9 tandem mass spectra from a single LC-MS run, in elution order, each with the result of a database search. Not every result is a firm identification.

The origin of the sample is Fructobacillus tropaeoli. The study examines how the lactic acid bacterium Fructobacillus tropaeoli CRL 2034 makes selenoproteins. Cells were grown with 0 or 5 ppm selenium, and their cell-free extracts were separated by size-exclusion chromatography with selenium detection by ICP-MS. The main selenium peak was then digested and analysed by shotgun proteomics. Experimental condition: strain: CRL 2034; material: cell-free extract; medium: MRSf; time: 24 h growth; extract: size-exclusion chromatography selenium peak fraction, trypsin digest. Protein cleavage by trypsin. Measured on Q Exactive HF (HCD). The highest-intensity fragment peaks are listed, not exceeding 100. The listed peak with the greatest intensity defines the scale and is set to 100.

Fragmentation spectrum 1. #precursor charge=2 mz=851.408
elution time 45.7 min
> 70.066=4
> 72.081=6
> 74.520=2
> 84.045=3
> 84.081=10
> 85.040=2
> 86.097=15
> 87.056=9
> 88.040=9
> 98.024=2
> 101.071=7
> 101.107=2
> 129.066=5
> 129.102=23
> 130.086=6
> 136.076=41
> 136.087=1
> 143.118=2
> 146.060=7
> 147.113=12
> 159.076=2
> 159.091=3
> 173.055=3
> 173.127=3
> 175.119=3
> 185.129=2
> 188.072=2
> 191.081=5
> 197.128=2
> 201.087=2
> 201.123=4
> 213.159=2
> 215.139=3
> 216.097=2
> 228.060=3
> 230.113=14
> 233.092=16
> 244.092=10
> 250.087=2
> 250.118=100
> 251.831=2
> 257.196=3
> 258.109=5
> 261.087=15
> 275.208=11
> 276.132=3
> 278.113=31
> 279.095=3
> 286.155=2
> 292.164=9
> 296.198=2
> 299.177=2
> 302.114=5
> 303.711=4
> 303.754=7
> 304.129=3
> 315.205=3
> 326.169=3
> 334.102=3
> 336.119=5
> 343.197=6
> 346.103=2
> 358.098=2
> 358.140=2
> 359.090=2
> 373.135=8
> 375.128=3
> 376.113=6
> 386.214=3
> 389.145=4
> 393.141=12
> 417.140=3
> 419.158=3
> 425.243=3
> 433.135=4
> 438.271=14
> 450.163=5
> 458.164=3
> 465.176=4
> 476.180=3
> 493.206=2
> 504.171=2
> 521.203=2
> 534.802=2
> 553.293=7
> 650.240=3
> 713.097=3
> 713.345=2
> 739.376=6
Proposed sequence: NYDGAEITVWDYKK [confident, 99%]
Formula: C78H112N18O25 | Precursor neutral mass: 1700.801 Da
Peak annotations: immonium V (72.081); immonium E-H2O (84.045); immonium K-NH3 (84.081); immonium L/I (86.097); a1 (87.056); immonium D (88.040); internal GA-CO (101.071); immonium K (101.107); internal GA (129.066); y1-H2O (129.102); y1-NH3 (130.086); immonium Y (136.076); y1 (147.113); immonium W (159.091); internal DG (173.055); internal TV-CO (173.127); internal IT-H2O (197.128); internal AE (201.087); internal TV (201.123); internal IT (215.139); internal DGA (244.092); a2 (250.118); y2-H2O (257.196); internal GAE (258.109); b2-NH3 (261.087); y2 (275.208); b2 (278.113); internal YD (279.095); internal VW (286.155); internal YK (292.164); internal WD (302.114); internal YDG (336.119); internal DGAE (373.135); b3-H2O (375.128); b3-NH3 (376.113); b3 (393.141); b4-NH3 (433.135); y3 (438.271); b4 (450.163); internal WDY (465.176); a5 (493.206); b5-NH3 (504.171); b5 (521.203); y4 (553.293); b6 (650.240); y5 (739.376)

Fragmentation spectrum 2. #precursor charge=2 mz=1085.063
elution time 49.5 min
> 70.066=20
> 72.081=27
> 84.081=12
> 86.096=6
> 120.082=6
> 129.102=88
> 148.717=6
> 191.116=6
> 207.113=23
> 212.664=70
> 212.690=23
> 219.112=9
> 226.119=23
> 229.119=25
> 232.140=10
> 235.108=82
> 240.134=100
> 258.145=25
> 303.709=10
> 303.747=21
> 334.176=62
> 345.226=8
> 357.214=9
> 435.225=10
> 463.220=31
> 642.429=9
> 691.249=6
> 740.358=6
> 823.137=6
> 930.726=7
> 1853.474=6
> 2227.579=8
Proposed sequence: SFVEKPQPEDAPSDLAIIGR [probable, 90%]
Formula: C96H153N25O32 | Precursor neutral mass: 2168.111 Da
Peak annotations: immonium P (70.066); immonium V (72.081); immonium K-NH3 (84.081); immonium L/I (86.096); immonium F (120.082); a2 (207.113); y2 (232.140); b2 (235.108); b3 (334.176); y3 (345.226); internal VEK (357.214); a4 (435.225); b4 (463.220); y6 (642.429)

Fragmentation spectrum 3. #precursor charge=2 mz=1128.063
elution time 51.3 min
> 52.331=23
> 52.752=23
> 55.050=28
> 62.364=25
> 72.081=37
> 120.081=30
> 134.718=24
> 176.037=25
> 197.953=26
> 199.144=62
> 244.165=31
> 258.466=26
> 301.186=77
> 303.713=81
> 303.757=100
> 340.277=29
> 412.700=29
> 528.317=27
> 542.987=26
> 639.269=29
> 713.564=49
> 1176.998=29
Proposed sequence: VVFATDSAEEHALEIDVQGPK [possible, 60%]
Precursor neutral mass: 2254.111 Da
Peak annotations: immonium V (72.081); immonium F (120.081); b2 (199.144); y2 (244.165); y3 (301.186); y5 (528.317)

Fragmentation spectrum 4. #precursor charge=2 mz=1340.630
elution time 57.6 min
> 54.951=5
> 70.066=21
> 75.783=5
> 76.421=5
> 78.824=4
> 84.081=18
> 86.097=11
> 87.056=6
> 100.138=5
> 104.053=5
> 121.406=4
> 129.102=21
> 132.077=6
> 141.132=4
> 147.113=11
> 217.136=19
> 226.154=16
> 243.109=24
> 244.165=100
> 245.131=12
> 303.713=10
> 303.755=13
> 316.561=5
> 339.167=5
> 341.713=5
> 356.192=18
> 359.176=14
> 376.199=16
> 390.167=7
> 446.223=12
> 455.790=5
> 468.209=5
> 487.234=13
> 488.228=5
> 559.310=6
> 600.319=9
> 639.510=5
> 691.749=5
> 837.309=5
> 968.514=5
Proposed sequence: MLNQLEM(ox)PNSGLVEVDGYDISDPK [probable, 90%]
Formula: C114H182N28O42S2 | Precursor neutral mass: 2679.245 Da
Peak annotations: immonium P (70.066); immonium K-NH3 (84.081); immonium L/I (86.097); immonium N (87.056); immonium M (104.053); y1-H2O (129.102); y1 (147.113); a2 (217.136); y2-H2O (226.154); internal NQ (243.109); y2 (244.165); b2 (245.131); internal LNQ (356.192); b3 (359.176); internal LEM(ox) (390.167); y4 (446.223); b4 (487.234); y5 (559.310); b5 (600.319)

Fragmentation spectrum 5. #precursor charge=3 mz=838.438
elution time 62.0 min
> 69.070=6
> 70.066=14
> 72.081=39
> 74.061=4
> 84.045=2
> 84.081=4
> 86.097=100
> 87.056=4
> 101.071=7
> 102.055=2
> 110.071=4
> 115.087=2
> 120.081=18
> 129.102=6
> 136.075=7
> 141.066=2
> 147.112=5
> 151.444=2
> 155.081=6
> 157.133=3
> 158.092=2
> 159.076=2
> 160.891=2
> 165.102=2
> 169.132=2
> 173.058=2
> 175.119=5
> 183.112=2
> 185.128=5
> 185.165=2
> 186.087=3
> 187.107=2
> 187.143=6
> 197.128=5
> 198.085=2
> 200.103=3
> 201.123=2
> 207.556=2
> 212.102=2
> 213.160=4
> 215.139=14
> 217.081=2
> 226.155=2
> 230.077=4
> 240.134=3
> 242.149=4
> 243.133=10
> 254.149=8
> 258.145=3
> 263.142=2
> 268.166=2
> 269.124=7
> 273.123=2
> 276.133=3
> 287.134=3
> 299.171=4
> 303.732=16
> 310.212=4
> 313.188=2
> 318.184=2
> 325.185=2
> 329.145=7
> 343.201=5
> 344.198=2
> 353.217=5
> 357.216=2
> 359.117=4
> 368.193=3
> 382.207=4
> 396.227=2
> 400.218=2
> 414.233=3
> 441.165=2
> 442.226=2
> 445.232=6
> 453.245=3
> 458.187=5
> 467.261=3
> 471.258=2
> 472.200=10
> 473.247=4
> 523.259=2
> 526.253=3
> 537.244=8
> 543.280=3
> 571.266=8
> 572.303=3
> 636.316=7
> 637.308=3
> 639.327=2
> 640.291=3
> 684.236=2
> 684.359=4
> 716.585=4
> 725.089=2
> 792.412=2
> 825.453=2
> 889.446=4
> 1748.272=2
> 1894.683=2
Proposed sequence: IENDVIASVVGGATIANPGVVGM(ox)ASR [probable, 90%]
Formula: C106H181N31O37S | Precursor neutral mass: 2512.292 Da
Peak annotations: immonium P (70.066); immonium V (72.081); immonium T (74.061); immonium E-H2O (84.045); immonium L/I (86.097); immonium N (87.056); immonium E (102.055); internal AS-H2O (141.066); internal PG (155.081); internal IA-CO (157.133); y1-NH3 (158.092); internal AS (159.076); y1 (175.119); internal IA (185.128); internal VI-CO (185.165); internal AN (186.087); internal SV (187.107); internal NP (212.102); internal VI (213.160); a2 (215.139); internal ND (230.077); internal ASV-H2O (240.134); b2 (243.133); internal PGV (254.149); internal ASV (258.145); y5^2 (269.124); internal GGAT (287.134); internal IAN (299.171); internal VVGG (313.188); internal NDV (329.145); internal PGVV (353.217); internal END (359.117); y7^2 (368.193); internal TIAN (400.218); internal NDVI (442.226); y9^2 (445.232); internal ENDV (458.187); b4 (472.200); y5-CH4SO (473.247); y5 (537.244); a5 (543.280); b5 (571.266); y6 (636.316); b6 (684.359); y8 (792.412); y9-CH4SO (825.453); y9 (889.446)

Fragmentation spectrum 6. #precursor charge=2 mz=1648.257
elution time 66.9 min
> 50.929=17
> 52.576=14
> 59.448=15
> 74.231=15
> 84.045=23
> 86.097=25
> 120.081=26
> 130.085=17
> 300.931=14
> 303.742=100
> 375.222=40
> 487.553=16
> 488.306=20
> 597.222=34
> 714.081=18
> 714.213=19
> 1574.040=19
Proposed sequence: QGQDNAAEDAFIEGDENTESIEEITTIVEK [possible, 60%]
Precursor neutral mass: 3294.499 Da
Peak annotations: immonium E-H2O (84.045); immonium L/I (86.097); immonium F (120.081); y1-NH3 (130.085); y3 (375.222); y4 (488.306); b6-NH3 (597.222)

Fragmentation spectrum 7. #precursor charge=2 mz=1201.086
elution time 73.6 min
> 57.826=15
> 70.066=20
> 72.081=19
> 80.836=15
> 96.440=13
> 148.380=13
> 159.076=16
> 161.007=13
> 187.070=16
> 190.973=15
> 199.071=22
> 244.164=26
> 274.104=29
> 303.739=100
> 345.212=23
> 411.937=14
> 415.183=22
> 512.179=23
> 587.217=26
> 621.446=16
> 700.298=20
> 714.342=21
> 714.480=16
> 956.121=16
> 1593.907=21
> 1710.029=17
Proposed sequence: (pyro)-QM(ox)AAEGIDVINLGVGEPDFTTPK [possible, 60%]
Precursor neutral mass: 2400.157 Da
Peak annotations: immonium P (70.066); immonium V (72.081); y2 (244.164); y3 (345.212); internal EGID (415.183); b5-H2O (512.179); b6 (587.217); b7 (700.298)

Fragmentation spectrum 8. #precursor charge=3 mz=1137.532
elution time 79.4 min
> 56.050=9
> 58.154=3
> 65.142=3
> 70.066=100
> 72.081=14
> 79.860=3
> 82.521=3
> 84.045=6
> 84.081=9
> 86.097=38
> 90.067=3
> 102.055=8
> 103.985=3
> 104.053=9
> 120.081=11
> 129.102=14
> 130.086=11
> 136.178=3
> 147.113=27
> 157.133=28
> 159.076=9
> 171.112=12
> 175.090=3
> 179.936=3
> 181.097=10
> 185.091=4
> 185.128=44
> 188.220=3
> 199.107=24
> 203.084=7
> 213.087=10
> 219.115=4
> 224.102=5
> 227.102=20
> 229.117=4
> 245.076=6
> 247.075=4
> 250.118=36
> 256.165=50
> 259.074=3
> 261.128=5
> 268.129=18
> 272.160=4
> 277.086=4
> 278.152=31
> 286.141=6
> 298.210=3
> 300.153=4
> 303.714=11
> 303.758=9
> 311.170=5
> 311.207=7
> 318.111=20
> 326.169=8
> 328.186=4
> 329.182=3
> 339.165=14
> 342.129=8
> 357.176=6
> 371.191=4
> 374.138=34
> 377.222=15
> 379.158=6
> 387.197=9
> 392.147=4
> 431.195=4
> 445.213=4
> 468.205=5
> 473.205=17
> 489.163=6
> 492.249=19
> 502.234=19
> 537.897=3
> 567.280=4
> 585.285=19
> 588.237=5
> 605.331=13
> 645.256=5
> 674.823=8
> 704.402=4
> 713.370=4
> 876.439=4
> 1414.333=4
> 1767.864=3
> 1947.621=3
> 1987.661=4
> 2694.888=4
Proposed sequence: ALAMDPDIM(ox)LFDEPTSALDPEM(ox)VGDVLDVMK [probable, 90%]
Formula: C147H236N32O52S4 | Precursor neutral mass: 3409.574 Da
Peak annotations: immonium P (70.066); immonium V (72.081); immonium E-H2O (84.045); immonium K-NH3 (84.081); immonium L/I (86.097); immonium E (102.055); immonium M (104.053); immonium F (120.081); y1-H2O (129.102); y1-NH3 (130.086); y1 (147.113); a2 (157.133); internal SA (159.076); internal PT-CO (171.112); internal AM-CO (175.090); internal PT-H2O (181.097); internal DP-CO (185.091); b2 (185.128); internal PT (199.107); internal AM (203.084); internal DP (213.087); internal EP (227.102); internal DI (229.117); internal DE (245.076); internal MD (247.075); b3 (256.165); internal EM(ox)-H2O (259.074); y2-NH3 (261.128); internal PTS-H2O (268.129); internal SAL (272.160); internal EM(ox) (277.086); y2 (278.152); internal PTS (286.141); internal ALD (300.153); internal AMD (318.111); internal PDI (326.169); internal DVL (328.186); internal DEP (342.129); internal PTSA (357.176); internal VGDV (371.191); internal PEM(ox) (374.138); y3 (377.222); internal FDE (392.147); internal LAMD (431.195); internal PDIM(ox) (473.205); internal DPEM(ox) (489.163); y4 (492.249); b5 (502.234); internal PTSALD (585.285); y5 (605.331); internal PEM(ox)VGD (645.256); y12^2 (674.823); y6 (704.402); y8 (876.439)

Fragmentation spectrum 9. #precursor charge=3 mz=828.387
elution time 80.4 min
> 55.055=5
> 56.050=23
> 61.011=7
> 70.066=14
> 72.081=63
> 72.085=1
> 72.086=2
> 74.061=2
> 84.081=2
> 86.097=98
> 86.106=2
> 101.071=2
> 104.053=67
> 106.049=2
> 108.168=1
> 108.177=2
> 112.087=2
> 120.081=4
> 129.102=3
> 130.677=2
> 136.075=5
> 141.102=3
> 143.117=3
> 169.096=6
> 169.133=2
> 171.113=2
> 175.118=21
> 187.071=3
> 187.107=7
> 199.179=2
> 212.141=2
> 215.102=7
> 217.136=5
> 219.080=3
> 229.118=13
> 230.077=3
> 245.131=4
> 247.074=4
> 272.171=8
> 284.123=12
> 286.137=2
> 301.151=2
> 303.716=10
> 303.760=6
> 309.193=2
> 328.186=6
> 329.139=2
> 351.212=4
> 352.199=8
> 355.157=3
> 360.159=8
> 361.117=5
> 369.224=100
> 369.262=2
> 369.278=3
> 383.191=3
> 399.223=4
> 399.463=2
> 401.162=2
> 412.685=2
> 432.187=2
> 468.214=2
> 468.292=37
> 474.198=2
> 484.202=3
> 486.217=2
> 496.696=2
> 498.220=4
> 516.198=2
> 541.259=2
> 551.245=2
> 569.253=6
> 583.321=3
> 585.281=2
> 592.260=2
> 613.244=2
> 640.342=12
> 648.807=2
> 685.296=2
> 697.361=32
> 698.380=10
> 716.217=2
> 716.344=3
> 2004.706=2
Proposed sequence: VDPADAEEADAVIDMLMGGDVPPR [probable, 90%]
Formula: C104H167N27O39S2 | Precursor neutral mass: 2482.139 Da
Peak annotations: immonium P (70.066); immonium V (72.081); immonium L/I (86.097); immonium M (104.053); immonium R-NH3 (112.087); internal PA-CO (141.102); internal AV-CO (143.117); internal PA (169.096); internal AV (171.113); y1 (175.118); internal AD (187.071); a2 (187.107); b2 (215.102); internal ML-CO (217.136); internal DM-CO (219.080); internal ID (229.118); internal GGD (230.077); internal ML (245.131); internal DM (247.074); y2 (272.171); internal DPA (284.123); internal DAV (286.137); internal VID (328.186); y3-H2O (351.212); y3-NH3 (352.199); internal IDM (360.159); internal MGGD (361.117); y3 (369.224); b4 (383.191); internal DAVI (399.223); internal AEEA (401.162); y4 (468.292); internal PADAE (484.202); b5 (498.220); a6 (541.259); b6-H2O (551.245); b6 (569.253); y5 (583.321); internal PADAEE (613.244); y6 (640.342); y7 (697.361)